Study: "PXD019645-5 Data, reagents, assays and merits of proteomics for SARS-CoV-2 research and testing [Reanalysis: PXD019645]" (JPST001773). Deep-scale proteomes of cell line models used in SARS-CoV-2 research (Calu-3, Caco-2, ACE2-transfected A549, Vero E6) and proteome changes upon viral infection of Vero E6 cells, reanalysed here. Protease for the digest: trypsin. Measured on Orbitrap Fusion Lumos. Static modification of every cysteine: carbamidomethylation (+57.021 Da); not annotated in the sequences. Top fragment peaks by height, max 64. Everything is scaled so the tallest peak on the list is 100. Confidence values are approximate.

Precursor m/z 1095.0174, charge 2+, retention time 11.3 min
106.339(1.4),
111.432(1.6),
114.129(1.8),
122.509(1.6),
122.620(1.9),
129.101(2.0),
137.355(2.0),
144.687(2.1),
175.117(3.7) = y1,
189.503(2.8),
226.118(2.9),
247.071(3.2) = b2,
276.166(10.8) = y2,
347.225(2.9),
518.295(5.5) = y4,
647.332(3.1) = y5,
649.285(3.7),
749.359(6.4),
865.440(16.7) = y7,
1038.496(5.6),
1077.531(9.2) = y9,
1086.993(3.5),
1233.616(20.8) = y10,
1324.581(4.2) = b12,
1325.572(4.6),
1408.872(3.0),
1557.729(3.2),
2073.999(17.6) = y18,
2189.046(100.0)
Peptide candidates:
#1 DMLAANPQDRPDAFELETR [confident]
Modifications: none | Chemical formula: C92H145N27O33S | Precursor mass error: -0.7 ppm | Backbone bonds with an ion: 9 of 18 | Precursor neutral mass: 2188.020 Da | Order taken from the database: L3-D9, P11-D12, A13-F14, L16-E17